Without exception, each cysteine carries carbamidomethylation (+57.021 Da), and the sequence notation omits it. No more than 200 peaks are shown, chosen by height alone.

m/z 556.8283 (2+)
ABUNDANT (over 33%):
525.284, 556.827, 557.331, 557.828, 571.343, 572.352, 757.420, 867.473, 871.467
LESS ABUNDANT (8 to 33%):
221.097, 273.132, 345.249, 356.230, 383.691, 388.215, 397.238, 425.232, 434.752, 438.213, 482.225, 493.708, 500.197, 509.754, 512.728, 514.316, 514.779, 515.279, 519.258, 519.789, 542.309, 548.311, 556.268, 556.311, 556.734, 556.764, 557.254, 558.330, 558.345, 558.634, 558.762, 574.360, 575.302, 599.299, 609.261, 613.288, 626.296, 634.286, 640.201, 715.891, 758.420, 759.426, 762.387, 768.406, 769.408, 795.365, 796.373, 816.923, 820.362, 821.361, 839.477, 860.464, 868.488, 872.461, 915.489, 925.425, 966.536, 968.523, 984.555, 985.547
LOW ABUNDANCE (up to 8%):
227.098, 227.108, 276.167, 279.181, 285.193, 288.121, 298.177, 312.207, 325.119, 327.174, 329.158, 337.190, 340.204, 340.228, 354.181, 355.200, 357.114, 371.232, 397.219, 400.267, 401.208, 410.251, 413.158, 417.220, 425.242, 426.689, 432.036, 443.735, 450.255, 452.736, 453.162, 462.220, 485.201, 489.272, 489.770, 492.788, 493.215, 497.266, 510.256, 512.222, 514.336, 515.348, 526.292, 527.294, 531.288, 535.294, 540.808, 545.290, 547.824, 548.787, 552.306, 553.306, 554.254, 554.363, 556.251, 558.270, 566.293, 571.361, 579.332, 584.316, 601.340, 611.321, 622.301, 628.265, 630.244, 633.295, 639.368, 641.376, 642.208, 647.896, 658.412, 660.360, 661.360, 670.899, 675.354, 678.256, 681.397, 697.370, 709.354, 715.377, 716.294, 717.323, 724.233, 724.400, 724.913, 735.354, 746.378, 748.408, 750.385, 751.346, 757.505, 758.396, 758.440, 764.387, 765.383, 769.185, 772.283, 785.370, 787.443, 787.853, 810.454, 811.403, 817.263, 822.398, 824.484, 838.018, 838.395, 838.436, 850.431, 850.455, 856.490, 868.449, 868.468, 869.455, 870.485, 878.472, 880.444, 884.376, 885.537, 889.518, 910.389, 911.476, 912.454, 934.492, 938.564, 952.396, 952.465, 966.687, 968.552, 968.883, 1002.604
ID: KLNWPEVVK, very high, 99%
Modified residues: none
Theoretical neutral mass: 1111.6390 Da
Explained intensity: 35%
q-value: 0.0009
Ions assigned:
| m/z | ion |
|---|---|
| 556.827 | p++ |
| 557.331 | p++ isotope |
| 571.343 | y5 |
| 557.828 | p++ 2nd isotope |
| 867.473 | b7 |
| 871.467 | y7 |
| 757.420 | y6 |
| 525.284 | b4-NH3 |
| 984.555 | y8 |
| 548.311 | p-NH3++ |
| 768.406 | b6 |
| 769.408 | b6 isotope |
| 514.316 | a4 |
| 345.249 | y3 |
| 966.536 | b8 |
| 425.232 | b7-H2O++ |
| 542.309 | b4 |
| 839.477 | a7 |
| 758.420 | y6 isotope |
| 356.230 | b3 |
| 558.330 | p++ 3rd isotope |
| 850.455 | b7-NH3 |
| 547.824 | p-H2O++ |
| 492.788 | y8++ |
| 639.368 | b5 |
| 526.292 | b4-NH3 isotope |
| 425.242 | int(PEVV) |
| 750.385 | b6-H2O |

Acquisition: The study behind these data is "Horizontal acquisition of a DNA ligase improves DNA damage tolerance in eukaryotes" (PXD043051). The sample is from Adineta vaga. Sample details: material: whole animal soluble protein extract. Proteins were digested with trypsin. The peptides were measured on timsTOF Pro.